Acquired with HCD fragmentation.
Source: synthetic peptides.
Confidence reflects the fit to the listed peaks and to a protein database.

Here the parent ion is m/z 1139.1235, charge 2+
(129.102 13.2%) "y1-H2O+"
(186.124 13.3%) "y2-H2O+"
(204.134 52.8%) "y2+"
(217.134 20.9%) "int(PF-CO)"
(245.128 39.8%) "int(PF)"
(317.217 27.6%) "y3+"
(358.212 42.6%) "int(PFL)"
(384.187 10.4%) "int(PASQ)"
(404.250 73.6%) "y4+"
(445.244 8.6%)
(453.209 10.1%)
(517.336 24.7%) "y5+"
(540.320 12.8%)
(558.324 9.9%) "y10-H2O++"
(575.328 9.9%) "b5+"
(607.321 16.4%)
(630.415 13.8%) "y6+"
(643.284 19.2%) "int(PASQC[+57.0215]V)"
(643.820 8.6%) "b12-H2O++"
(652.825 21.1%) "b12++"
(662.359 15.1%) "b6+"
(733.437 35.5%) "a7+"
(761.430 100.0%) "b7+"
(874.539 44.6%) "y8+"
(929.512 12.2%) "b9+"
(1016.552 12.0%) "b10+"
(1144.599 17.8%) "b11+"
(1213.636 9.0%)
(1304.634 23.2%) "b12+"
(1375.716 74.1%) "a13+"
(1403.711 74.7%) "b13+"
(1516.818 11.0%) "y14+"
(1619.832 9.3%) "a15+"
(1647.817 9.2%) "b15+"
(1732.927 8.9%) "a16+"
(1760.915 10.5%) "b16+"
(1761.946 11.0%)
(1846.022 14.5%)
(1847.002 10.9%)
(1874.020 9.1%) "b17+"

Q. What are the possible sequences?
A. ARYLASVPASQC[+57.0215]VPFLISLGK, probability 99%